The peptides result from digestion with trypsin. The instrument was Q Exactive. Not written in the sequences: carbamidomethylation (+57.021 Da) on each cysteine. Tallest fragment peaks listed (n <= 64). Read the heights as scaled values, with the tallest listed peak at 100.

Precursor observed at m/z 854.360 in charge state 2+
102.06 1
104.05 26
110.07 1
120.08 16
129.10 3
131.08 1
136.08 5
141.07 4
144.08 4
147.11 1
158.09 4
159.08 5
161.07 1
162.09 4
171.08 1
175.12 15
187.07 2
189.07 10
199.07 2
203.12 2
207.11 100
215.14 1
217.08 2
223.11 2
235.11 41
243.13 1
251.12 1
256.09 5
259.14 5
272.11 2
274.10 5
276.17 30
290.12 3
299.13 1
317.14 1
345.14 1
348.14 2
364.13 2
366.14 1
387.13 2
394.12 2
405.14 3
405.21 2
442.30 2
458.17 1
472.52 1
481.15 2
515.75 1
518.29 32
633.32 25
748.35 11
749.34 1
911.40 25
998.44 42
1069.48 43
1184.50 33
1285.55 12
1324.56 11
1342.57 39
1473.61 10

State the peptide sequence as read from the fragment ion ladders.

The precursor's neutral mass is 1706.705 Da, given m/z 854.360 and charge 2+.

y series from the C-terminal end, starting value H2O + H+ (19.018):
y1 175.12: +156.10 = R
y2 276.17: +101.05 = T
y3 405.21: +129.04 = E
y4 518.29: +113.08 = L/I
y5 633.32: +115.03 = D
y6 748.35: +115.03 = D
y7 911.40: +163.05 = Y
y8 998.44: +87.04 = S
y9 1069.48: +71.04 = A
y10 1184.50: +115.02 = D
y11 1285.55: +101.05 = T
y12 1342.57: +57.02 = G
y13 1473.61: +131.04 = M
The whole peptide (MH+) lies 234.10 above the last y ion, matching a gap that may be A + Y, or F + S, or H + P (this step gives no order)

The steps fix {234.10}MGTDASYDDLETR, where a mass stands for residues that they leave open. I and L are not distinguished.

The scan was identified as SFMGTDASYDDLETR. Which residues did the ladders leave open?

The gap of 234.10 is SF, calculated 234.100.
Calculated mass 1706.709 Da; observed 1706.705 Da.

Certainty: 99%
Peak identities: Imm-E (102.06), Imm-M (104.05), Imm-F (120.08), int. GT-CO (131.08), Imm-Y (136.08), int. GT-H2O (141.07), y1-NH3 (158.09), int. GT (159.08), int. MG-CO (161.07), y1 (175.12), int. DA (187.07), int. MG (189.07), int. TD-H2O (199.07), a2 (207.11), int. LE-CO (215.14), int. TD (217.08), b2 (235.11), int. LE (243.13), int. GTD-H2O (256.09), y2-NH3 (259.14), int. MGT-H2O (272.11), int. GTD (274.10), y2 (276.17), int. MGT (290.12), int. GTDA (345.14), b3-H2O (348.14), int. YDD (394.12), int. MGTD (405.14), y3 (405.21), int. SYDD (481.15), y4 (518.29), y5 (633.32), y6 (748.35), y7 (911.40), y8 (998.44), y9 (1069.48), y10 (1184.50), y11 (1285.55), y12-H2O (1324.56), y12 (1342.57), y13 (1473.61)